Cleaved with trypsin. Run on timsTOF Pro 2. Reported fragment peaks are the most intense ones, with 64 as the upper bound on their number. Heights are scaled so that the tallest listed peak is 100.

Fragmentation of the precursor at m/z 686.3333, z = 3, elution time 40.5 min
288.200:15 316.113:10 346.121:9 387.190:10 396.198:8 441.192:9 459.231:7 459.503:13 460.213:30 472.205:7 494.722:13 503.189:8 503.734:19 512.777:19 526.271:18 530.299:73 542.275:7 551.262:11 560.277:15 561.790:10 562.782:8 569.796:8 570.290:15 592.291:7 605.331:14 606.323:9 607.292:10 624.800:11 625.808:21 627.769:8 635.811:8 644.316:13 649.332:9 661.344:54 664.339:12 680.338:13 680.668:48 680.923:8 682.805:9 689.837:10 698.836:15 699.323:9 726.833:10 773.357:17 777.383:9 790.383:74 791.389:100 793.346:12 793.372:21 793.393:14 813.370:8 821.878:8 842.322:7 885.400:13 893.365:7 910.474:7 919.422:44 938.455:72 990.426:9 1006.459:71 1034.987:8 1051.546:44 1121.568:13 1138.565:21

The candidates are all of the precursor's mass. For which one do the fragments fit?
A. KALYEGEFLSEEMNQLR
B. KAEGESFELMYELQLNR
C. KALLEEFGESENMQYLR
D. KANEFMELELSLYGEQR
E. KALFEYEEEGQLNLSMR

Answer A: KALYEGEFLSEEMNQLR.

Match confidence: secure
Peaks accounted for: {"y2": 288.200, "y4": 530.299, "y5": 661.344, "y6": 790.383, "y7": 919.422, "y7²⁺": 460.213, "y8": 1006.459, "y8²⁺": 503.734, "y9²⁺": 560.277, "y12²⁺": 726.833, "b5": 605.331, "b7": 791.389, "b7²⁺": 396.198, "b8": 938.455, "b9": 1051.546, "b9²⁺": 526.271, "b10": 1138.565, "b10²⁺": 569.796, "b12²⁺": 698.836, "b15²⁺": 885.400, "y5-NH3": 644.316, "y6-NH3": 773.357, "y8-H2O²⁺": 494.722, "y9-H2O²⁺": 551.262, "y10-H2O²⁺": 624.800, "b7-H2O²⁺": 387.190, "b10-NH3": 1121.568, "b11-NH3²⁺": 625.808, "b12-H2O²⁺": 689.837, "precursor-H2O³⁺": 680.338, "precursor-NH3³⁺": 680.668, "int(EGE)": 316.113, "int(SEE)": 346.121, "int(EMNQ)": 503.189}